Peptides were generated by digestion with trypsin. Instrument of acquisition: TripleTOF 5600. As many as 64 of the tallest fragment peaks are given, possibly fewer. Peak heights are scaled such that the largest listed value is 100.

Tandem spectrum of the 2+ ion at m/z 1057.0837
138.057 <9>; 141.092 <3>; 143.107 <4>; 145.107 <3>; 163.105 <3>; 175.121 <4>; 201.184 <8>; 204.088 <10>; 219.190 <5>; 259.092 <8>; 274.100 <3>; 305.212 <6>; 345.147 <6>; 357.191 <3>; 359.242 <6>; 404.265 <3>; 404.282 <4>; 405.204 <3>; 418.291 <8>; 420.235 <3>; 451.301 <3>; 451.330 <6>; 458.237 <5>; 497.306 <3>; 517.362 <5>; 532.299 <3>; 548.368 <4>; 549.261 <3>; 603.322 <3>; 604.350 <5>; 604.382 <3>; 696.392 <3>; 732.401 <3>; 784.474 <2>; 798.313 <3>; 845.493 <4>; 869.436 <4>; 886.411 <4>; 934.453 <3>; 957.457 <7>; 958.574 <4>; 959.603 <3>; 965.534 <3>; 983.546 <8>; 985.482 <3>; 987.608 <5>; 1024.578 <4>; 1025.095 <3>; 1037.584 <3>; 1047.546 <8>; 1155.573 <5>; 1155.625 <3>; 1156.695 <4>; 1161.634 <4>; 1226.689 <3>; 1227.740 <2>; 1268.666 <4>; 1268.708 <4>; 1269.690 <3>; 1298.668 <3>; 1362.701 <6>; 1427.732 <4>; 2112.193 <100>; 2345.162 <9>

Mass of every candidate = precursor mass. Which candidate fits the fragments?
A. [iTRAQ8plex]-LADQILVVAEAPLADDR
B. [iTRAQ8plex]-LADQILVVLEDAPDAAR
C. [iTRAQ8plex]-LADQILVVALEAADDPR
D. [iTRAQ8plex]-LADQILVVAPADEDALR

D, which is [iTRAQ8plex]-LADQILVVAPADEDALR.

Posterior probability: 99%
Labelled peaks:
ion	m/z
b1	418.291
y9	957.457
y3	359.242
cleaved tag	305.212
b3	604.350
b5	845.493
y12	1268.666
y1	175.121
y8	886.411
b6	958.574
b8	1156.695
b4	732.401
y11	1155.625
y5	603.322
y12 iso1	1269.690
b9	1227.740